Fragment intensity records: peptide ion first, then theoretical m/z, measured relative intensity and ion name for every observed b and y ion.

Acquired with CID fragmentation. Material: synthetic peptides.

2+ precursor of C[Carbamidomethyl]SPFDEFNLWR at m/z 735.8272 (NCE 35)
248.070 6 b2+
345.123 1 b3+
361.198 13 y2+
368.200 1 y5++
432.722 1 y6++
474.282 7 y3+
490.235 1 y7++
492.191 3 b4+
588.325 9 y4+
607.218 9 b5+
612.296 100 y9++
655.812 4 y10++
735.394 1 y5+
736.261 1 b6+
864.436 15 y6+
883.329 3 b7+
979.463 11 y7+
997.372 3 b8+
1110.456 6 b9+
1126.532 3 y8+
1223.584 44 y9+
1296.535 4 b10+
1310.616 1 y10+

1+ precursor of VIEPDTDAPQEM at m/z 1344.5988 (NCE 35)
407.159 1 y3+
439.255 1 b4+
504.212 30 y4+
554.282 1 b5+
575.249 13 y5+
655.330 2 b6+
690.276 1 y6+
770.357 5 b7+
791.324 5 y7+
841.394 64 b8+
906.351 1 y8+
938.447 2 b9+
1003.404 100 y9+
1066.505 11 b10+
1132.446 30 y10+
1195.548 49 b11+
1245.530 1 y11+

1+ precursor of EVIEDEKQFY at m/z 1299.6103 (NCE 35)
457.208 2 y3+
471.245 2 b4+
585.303 16 y4+
586.272 7 b5+
714.346 18 y5+
715.314 22 b6+
829.373 11 y6+
843.409 19 b7+
958.415 8 y7+
971.468 73 b8+
1071.499 10 y8+
1118.536 100 b9+
1170.568 3 y9+

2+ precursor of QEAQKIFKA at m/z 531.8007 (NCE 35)
218.150 14 y2+
239.655 1 y4++
258.108 10 b2+
293.153 1 b5++
303.702 1 y5++
329.146 8 b3+
365.218 25 y3+
367.732 3 y6++
403.250 12 y7++
423.229 1 b7++
457.204 7 b4+
467.771 6 y8++
478.302 100 y4+
487.277 33 b8++
585.299 3 b5+
606.397 11 y5+
698.383 7 b6+
734.456 6 y6+
805.493 30 y7+
845.452 16 b7+
934.536 2 y8+

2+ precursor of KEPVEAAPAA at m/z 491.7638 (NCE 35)
161.092 1 y2+
258.145 62 y3+
292.158 1 b5++
327.676 1 b6++
329.182 15 y4+
355.198 1 b3+
363.195 4 b7++
400.219 5 y5+
411.721 25 b8++
447.240 47 b9++
454.266 9 b4+
529.262 5 y6+
583.309 8 b5+
628.330 1 y7+
654.346 15 b6+
725.383 100 y8+
822.436 1 b8+
854.425 1 y9+
893.473 5 b9+

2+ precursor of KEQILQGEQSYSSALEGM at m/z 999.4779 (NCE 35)
336.122 2 y3+
386.203 4 b3+
449.206 17 y4+
499.287 25 b4+
520.244 11 y5+
571.296 4 b10++
607.276 6 y6+
612.372 50 b5+
694.308 28 y7+
696.344 6 b12++
740.430 48 b6+
775.378 30 b14++
797.452 16 b7+
831.920 53 b15++
857.371 27 y8+
896.442 100 b16++
924.952 95 b17++
926.494 48 b8+
944.403 39 y9+
1054.553 36 b9+
1072.462 21 y10+
1141.585 28 b10+
1201.504 4 y11+
1258.526 46 y12+
1304.648 65 b11+
1386.584 39 y13+
1391.680 33 b12+
1478.712 20 b13+
1499.668 23 y14+
1549.749 45 b14+
1612.752 4 y15+
1662.833 31 b15+
1740.811 3 y16+
1791.876 1 b16+
1848.897 1 b17+